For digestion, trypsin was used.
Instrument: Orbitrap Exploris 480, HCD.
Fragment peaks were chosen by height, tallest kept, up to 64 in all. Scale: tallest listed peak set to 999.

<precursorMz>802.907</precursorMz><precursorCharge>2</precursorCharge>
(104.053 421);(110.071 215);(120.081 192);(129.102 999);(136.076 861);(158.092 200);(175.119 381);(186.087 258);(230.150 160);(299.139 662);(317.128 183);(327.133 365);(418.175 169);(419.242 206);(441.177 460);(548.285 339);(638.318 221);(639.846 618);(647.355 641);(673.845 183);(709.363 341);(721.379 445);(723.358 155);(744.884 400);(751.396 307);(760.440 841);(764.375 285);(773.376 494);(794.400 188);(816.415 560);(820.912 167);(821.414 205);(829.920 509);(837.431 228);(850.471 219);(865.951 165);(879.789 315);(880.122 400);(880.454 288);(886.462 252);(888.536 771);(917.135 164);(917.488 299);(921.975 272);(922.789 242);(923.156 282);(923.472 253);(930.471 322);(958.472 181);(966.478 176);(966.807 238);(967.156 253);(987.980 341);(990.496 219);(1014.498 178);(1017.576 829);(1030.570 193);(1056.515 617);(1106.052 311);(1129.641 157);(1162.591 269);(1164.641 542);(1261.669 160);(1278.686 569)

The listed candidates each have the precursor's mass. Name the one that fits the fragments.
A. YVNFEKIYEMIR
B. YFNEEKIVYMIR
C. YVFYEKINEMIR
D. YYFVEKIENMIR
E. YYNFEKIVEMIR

YYNFEKIVEMIR, choice E. For the b and y ions, the match counts are 4 for A, 3 for B, 4 for C, 6 for D and 14 for E.

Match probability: 90%
Assigned peaks: 104.05 = imm(M), 120.08 = imm(F), 136.08 = imm(Y), 158.09 = y1-17, 175.12 = y1, 299.14 = a2, 327.13 = b2, 419.24 = y3, 441.18 = b3, 548.29 = y4, 639.85 = y10^2+, 647.36 = y5, 721.38 = y11^2+, 760.44 = y6, 794.40 = prec-17^2+, 888.54 = y7, 930.47 = a7, 958.47 = b7, 1017.58 = y8, 1164.64 = y9, 1261.67 = y10-17, 1278.69 = y10